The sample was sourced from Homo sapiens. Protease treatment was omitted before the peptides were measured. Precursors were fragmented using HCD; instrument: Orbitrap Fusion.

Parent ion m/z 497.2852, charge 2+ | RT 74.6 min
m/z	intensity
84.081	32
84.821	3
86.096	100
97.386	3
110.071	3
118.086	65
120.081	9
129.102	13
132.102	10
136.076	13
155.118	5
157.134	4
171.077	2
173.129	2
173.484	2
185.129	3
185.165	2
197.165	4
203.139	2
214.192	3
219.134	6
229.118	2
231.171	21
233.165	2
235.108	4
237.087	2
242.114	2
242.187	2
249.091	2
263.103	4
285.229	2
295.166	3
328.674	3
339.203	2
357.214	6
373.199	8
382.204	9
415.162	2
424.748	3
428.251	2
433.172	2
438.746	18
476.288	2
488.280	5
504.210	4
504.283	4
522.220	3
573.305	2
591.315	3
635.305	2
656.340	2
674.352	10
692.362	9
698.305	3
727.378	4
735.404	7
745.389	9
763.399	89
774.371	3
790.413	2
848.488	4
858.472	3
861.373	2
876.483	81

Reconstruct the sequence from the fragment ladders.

With a charge of 2+, the precursor at m/z 497.2852 amounts to 992.556 Da as a neutral molecule.

The b series is read from the N-terminus and starts from a proton (1.007):
b2 242.187: +241.180 = maybe K + L/I; order not shown
b3 357.214: +115.027 = D
b4 504.283: +147.069 = F
b5 591.315: +87.032 = S
b6 692.362: +101.047 = T
b7 763.399: +71.037 = A
b8 876.483: +113.084 = L/I
End of the b ladder to MH+ - H2O: 99.07 = V

Combined: (241.180 Da)DFSTALV. These steps give only the mass of each gap. L stands for leucine or isoleucine, which have the same mass.

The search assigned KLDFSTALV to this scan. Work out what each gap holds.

Gap 241.180 -> KL (241.179)
Whole peptide: calculated 992.554 Da, measured 992.556.

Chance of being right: 99%
Annotation:
84.081  imm. K-NH3
86.096  imm. L/I
118.086  y1
120.081  imm. F
157.134  internal-AL-CO
185.129  internal-AL
214.192  a2
229.118  internal-LD
231.171  y2
235.108  internal-FS
242.187  b2
263.103  internal-DF
339.203  b3-H2O
357.214  b3
373.199  b7-H2O++
382.204  b7++
438.746  b8++
476.288  a4
488.280  parent-H2O++
504.283  b4
573.305  b5-H2O
591.315  b5
674.352  b6-H2O
692.362  b6
735.404  a7
745.389  b7-H2O
763.399  b7
848.488  a8
858.472  b8-H2O
876.483  b8